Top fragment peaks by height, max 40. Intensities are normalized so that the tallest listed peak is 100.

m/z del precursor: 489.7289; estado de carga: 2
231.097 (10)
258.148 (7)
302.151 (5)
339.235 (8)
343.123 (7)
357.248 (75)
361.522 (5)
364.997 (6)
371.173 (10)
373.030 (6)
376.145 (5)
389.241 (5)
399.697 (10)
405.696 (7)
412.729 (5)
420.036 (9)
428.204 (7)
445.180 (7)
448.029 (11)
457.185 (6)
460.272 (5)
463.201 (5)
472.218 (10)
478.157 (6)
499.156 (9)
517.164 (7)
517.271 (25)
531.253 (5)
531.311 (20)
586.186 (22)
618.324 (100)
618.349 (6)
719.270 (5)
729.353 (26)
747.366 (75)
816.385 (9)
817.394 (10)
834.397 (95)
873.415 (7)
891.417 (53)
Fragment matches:
357.248,y3
517.271,y4
618.324,y5
747.366,y6
834.397,y7
891.417,y8
339.235,y3-H2O
729.353,y6-H2O
816.385,y7-H2O
873.415,y8-H2O
343.123,b4-H2O
231.097,ET internal
371.173,C(cam)PL internal
472.218,TC(cam)PL internal
478.157,SETC(cam) internal
First choice: SGSETC(cam)PLK
Match probability: 0.99
Formula: C39H67N11O16S | Precursor error: -5.7 ppm | Explained intensity: 72% | Bonds covered: 6 of 8 | Measured neutral mass: 977.443 Da | Order not shown by the fragments: P7-K9

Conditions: In terms of species, the sample is from Bos taurus. enzyme=trypsin. Spectrometer: timsTOF.